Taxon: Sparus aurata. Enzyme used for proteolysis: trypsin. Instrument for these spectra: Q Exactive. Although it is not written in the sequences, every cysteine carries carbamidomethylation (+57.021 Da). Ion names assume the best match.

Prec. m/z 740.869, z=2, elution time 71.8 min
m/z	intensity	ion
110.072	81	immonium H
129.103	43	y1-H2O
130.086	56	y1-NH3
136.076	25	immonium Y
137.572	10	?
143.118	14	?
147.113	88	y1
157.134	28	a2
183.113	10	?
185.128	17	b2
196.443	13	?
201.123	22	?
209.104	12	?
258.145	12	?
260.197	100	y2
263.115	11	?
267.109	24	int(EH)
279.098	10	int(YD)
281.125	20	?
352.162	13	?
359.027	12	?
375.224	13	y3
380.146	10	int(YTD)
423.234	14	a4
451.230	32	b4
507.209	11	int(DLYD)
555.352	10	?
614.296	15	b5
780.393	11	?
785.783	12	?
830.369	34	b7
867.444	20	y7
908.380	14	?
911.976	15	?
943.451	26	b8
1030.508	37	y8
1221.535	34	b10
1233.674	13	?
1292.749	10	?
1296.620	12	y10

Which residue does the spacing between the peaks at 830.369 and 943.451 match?
Here the gap is 113.082, a match for leucine or isoleucine (L/I) with its residue mass of 113.084.

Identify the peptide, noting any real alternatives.
ALEHYTDLYDIK, probability 0.99

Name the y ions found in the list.
y1, y2, y3, y7, y8 and y10.

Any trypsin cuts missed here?
No.

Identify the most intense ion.
Ion: y2. m/z: 260.197. Corresponds to the last 2 residues (IK), charge 1+.